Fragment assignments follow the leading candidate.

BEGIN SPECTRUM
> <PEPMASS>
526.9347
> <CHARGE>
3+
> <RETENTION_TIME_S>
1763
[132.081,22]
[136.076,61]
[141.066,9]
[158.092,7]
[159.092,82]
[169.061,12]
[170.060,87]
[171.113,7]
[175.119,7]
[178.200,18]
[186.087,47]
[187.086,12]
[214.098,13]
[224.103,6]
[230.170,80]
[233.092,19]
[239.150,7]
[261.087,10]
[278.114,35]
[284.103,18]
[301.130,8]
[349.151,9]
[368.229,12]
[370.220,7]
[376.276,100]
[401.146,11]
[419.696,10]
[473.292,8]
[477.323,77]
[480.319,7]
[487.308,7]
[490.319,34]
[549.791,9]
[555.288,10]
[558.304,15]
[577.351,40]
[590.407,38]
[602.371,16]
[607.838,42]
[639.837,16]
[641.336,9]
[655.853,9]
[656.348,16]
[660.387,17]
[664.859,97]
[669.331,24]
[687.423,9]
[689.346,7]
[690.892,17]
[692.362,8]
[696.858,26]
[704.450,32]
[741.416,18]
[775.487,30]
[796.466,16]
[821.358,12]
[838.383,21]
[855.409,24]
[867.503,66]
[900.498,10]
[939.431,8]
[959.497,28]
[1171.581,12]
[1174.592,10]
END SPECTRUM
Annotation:
| m/z | ion |
|---|---|
| 159.092 | imm. W |
| 230.170 | whole tag |
| 284.103 | b2-NH3 |
| 301.130 | b2 |
| 370.220 | int NVR |
| 376.276 | y1 |
| 419.696 | b7-NH3 2+ |
| 473.292 | y2-NH3 |
| 490.319 | y2 |
| 577.351 | y3 |
| 607.838 | y9-CH4SO 2+ |
| 639.837 | y9 2+ |
| 660.387 | y4-CH4SO |
| 664.859 | y10-CH4SO 2+ |
| 696.858 | y10 2+ |
| 838.383 | b7-NH3 |
| 855.409 | b7 |
| 959.497 | y7-CH4SO |
Ranking:
1. WNVRPSDM(ox)SNK(tmt) [0.99]
PTMs: oxidation on M8 and a TMT 6/10/11-plex tag on K11; Calculated mass: 1577.7823 Da; Mass error: -0.0 ppm; Backbone bonds with an ion: 6 of 10; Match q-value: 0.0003; Protein: Tyrosine aminotransferase (Tat, Q8QZR1); Protein positions: 41-51; Species: Mus musculus; Precursor neutral mass: 1577.782 Da; Order taken from the database: V3-D7

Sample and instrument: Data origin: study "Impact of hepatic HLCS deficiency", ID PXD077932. Origin (species): Mus musculus. Conditions of this sample: run type: fraction series; material: liver; genotype: Hlcs floxed; time: 24 h fasted; tmt mix: eGFP-injected control and iCre-injected Hlcs liver knockout; fraction: 20. The digesting enzyme was trypsin. The peptide ions were fragmented by HCD; the mass spectrometer was Orbitrap Fusion Lumos.